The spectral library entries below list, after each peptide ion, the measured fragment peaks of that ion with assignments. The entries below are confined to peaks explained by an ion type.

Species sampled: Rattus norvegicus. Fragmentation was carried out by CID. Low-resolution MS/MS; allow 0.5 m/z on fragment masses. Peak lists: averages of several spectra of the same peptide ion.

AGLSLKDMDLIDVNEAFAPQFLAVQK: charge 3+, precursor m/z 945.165
445.30 88 y4
807.80 154 b15^2+
843.30 177 b16^2+
895.90 118 y16^2+
916.80 290 b17^2+
930.50 999 y8
1001.50 515 y9
1002.50 300 y9 isotope
1139.50 63 b11-H2O
1148.60 329 y10
1149.50 228 y10 isotope
1157.50 149 b11
1158.60 100 b11 isotope
1195.30 174 b22^2+
1219.60 187 y11
1220.50 97 y11 isotope
1230.80 258 b23^2+
1280.30 238 b24^2+
Certainty: 0.99

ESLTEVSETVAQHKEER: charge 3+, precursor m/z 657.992
304.20 77 y2
413.20 113 b4-H2O
433.20 21 y3
542.10 85 b5-H2O
548.50 158 y14^3+
561.40 23 y4
586.10 93 y15^3+
614.00 97 y10^2+
641.30 152 b6-H2O
642.40 50 b6-H2O isotope
707.10 999 y12^2+
771.60 583 y13^2+
822.10 407 y14^2+
878.70 139 y15^2+
897.40 49 y7
Certainty: 0.99

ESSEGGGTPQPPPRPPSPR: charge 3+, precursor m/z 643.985
433.20 23 b4
501.00 575 y9^2+
529.20 48 b6-H2O
565.00 22 y10^2+
566.20 152 y17-H2O^3+
613.60 999 y11^2+
664.10 145 y12^2+
687.20 141 b8-H2O
688.30 33 b8-H2O isotope
692.60 276 y13^2+
705.30 38 b8
721.10 316 y14^2+
749.60 710 y15^2+
814.10 79 y16^2+
Certainty: 0.99

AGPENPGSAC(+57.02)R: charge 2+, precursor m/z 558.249
226.10 35 b3
335.20 57 y2
355.10 52 b4
406.20 72 y3
452.30 279 b5-NH3
453.30 49 b5-NH3 isotope
469.30 218 b5
493.30 145 y4
494.40 862 y9^2+
522.60 199 y10^2+
549.10 363 precursor-H2O^2+
647.30 999 y6
648.40 218 y6 isotope
761.30 282 y7
762.40 88 y7 isotope
Certainty: 0.99

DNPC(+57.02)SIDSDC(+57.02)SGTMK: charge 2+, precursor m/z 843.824
436.30 10 y4
470.20 11 b4-NH3
487.20 10 b4
669.20 62 b6-H2O
683.30 35 y6
687.30 47 b6
688.30 12 b6 isotope
720.50 108 y13-H2O^2+
729.50 999 y13^2+
786.60 31 y14^2+
798.30 44 y7
799.40 13 y7 isotope
802.30 23 b7
885.40 87 y8
886.40 28 y8 isotope
889.40 12 b8
982.40 21 y9-H2O
1000.40 254 y9
1001.40 93 y9 isotope
1113.50 49 y10
1114.50 22 y10 isotope
1200.50 70 y11
1201.50 31 y11 isotope
Certainty: 0.99